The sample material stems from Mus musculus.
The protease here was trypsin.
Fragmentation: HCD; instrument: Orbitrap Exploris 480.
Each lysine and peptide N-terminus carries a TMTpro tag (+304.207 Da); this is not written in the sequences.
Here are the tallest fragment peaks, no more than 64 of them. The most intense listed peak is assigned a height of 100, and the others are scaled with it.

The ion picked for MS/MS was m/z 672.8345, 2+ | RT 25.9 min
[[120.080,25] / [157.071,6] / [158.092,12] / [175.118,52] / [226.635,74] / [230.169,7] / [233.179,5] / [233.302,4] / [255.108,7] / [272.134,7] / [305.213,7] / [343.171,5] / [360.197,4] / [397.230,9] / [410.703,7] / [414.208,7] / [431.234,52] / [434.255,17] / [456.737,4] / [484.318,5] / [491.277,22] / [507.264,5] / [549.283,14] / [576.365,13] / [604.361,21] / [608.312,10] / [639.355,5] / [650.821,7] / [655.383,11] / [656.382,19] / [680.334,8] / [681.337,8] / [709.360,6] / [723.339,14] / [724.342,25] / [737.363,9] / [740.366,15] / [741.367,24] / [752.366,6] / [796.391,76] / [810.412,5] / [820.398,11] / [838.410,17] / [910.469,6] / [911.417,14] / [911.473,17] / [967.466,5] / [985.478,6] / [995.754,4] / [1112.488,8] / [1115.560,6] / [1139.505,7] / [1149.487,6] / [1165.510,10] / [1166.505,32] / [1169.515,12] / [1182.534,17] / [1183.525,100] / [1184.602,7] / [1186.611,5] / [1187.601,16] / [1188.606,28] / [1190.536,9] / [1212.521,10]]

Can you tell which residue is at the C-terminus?
Arginine [R].

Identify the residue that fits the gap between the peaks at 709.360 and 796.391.
Between the peaks lies a gap of 87.031, matching serine (S), for which the residue mass is 87.032.

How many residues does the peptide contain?
It contains 9 residues.

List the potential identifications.
EDSTTFANR (99%)

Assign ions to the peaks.
* 120.080 = imm. F
* 158.092 = y1-NH3
* 175.118 = y1
* 272.134 = y2-NH3
* 305.213 = cleaved tag
* 343.171 = y3-NH3
* 360.197 = y3
* 434.255 = b1
* 507.264 = y4
* 549.283 = b2
* 608.312 = y5
* 709.360 = y6
* 737.363 = b4
* 796.391 = y7
* 810.412 = a5
* 820.398 = b5-H2O
* 838.410 = b5
* 911.417 = y8
* 967.466 = b6-H2O
* 985.478 = b6
Looks chimeric with: EGIPPDQQR/2 at m/z 672.36, with y3 431.234, b2 491.277, b3 604.361, y6 740.366, y8 910.469